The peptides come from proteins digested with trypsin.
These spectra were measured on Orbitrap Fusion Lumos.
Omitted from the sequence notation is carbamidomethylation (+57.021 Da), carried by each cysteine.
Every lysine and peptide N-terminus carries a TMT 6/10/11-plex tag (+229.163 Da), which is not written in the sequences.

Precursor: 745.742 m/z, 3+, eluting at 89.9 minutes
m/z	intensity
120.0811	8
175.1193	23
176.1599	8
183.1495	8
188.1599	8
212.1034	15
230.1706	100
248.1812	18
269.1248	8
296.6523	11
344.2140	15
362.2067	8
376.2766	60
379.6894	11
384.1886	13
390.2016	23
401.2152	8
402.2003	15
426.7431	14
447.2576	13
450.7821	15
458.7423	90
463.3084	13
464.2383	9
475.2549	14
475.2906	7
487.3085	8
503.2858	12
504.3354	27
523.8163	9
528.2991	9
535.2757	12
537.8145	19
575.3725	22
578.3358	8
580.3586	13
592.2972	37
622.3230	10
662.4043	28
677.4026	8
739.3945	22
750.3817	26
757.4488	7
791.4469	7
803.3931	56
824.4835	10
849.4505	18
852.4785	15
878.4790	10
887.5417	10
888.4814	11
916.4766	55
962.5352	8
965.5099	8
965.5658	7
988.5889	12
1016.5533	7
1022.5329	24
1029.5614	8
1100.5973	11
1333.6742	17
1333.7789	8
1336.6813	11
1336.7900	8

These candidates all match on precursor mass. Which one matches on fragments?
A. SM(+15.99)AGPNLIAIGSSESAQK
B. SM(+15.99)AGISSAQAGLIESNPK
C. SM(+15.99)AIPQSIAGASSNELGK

Best fit: A

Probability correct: 99%
Annotated peaks:
mz,ion
230.1706,cleaved tag
269.1248,internal GPN
376.2766,y1
464.2383,b2
487.3085,y2-NH3
504.3354,y2
528.2991,b4-CH4SO
535.2757,b3
575.3725,y3
592.2972,b4
662.4043,y4
739.3945,b6-CH4SO
791.4469,y5
803.3931,b6
852.4785,b7-CH4SO
878.4790,y6
888.4814,a7
916.4766,b7
965.5099,y7
965.5658,b8-CH4SO
1022.5329,y8
1029.5614,b8
1100.5973,b9